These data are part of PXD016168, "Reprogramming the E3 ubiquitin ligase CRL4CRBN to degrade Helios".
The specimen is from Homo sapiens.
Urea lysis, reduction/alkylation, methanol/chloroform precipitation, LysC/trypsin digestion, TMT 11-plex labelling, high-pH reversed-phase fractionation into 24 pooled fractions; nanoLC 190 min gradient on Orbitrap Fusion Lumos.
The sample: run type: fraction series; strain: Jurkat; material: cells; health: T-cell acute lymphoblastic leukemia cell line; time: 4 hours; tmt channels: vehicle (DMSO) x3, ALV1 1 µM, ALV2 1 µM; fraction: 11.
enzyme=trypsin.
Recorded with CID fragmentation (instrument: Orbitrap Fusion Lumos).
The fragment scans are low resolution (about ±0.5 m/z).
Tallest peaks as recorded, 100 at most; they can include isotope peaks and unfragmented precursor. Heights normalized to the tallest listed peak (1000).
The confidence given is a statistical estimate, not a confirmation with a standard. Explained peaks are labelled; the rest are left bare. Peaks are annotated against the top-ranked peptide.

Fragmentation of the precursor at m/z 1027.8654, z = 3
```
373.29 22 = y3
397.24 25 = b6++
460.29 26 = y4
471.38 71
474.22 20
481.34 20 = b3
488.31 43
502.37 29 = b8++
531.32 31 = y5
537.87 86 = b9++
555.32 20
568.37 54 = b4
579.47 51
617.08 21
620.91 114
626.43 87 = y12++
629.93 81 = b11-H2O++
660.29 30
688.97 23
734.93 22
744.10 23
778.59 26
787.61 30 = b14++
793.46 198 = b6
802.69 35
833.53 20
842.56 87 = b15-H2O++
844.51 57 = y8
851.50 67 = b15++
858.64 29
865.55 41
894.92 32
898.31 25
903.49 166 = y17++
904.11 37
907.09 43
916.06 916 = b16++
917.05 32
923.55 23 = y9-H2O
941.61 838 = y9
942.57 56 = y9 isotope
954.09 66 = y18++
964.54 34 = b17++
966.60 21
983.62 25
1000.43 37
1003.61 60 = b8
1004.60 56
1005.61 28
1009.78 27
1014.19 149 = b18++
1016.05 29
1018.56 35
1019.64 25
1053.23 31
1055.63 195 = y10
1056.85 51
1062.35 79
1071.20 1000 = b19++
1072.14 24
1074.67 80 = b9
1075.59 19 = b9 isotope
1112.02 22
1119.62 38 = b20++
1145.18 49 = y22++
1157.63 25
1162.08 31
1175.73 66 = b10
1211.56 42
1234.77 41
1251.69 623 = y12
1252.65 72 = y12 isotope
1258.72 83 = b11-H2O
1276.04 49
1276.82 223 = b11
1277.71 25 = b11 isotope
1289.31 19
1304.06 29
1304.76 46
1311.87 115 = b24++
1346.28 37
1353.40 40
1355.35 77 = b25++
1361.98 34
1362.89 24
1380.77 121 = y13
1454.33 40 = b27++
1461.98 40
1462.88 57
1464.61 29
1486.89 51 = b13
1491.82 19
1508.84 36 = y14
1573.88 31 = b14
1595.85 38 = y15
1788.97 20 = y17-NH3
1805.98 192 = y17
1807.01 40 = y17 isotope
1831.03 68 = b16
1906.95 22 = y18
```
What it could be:
1. (+229.16)-HGGSPQPLATTPLSQEPVNPPSEASPTR 99%
Calculated mass: 3080.5730 Da; Precursor mass error: +0.5 ppm; Bonds covered: 19 of 27; Protein match: Serine/arginine repetitive matrix protein 2 (SRRM2, Q9UQ35); Position in protein: 374-401; Order not shown by the fragments: H1-G3, P5-Q6, P7-L8, P12-L13, P21-E23, P26-T27